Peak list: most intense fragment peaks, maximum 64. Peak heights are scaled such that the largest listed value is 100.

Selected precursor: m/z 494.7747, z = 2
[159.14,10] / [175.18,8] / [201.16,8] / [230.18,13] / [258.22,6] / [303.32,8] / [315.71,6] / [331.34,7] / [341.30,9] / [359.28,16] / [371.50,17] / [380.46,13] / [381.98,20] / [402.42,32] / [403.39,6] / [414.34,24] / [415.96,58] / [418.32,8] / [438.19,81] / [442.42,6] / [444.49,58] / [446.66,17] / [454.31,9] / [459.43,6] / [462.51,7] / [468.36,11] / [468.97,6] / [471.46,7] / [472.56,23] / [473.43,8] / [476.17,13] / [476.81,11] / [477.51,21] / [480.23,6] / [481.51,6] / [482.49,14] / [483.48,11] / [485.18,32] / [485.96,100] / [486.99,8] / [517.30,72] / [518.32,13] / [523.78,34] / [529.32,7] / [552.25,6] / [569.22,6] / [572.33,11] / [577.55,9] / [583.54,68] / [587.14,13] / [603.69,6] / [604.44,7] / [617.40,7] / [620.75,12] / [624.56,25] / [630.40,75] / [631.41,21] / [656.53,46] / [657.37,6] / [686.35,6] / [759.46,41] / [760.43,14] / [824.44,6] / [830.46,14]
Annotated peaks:
mz,ion
175.18,y1 +R
303.32,y2 +K
402.42,y3 +V
517.30,y4 +D
630.40,y5 +L
315.71,y5^2+
759.46,y6 +E
380.46,y6^2+
830.46,y7 +A
415.96,y7^2+
444.49,y8^2+ +G
159.14,b2 +TG
230.18,b3 +A
359.28,b4 +E
587.14,b6 +LD
686.35,b7 +V
454.31,b5-H2O
569.22,b6-H2O
485.96,parent-H2O^2+
403.39,y3 iso1
518.32,y4 iso1
631.41,y5 iso1
760.43,y6 iso1
Proposed peptide: TGAELDVKR 99%
Modifications: none
Elemental formula: C41H73N13O15
Monoisotopic mass: 987.5349 Da
Cleavages seen: 8 of 8
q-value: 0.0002
Protein match: Mitochondrial import inner membrane translocase subunit Tim21 (CGI_10003269, K1Q484)
Protein positions: 61-69
Precursor neutral mass: 987.535 Da
Order not fixed by the main ion series: none

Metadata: Taxonomy: Magallana gigas. Conditions of this sample: material: gill mitochondria; extract: phosphoprotein-enriched mitochondrial proteins. Digestion: trypsin. Fragment masses are of low resolution, good to about 0.5 m/z.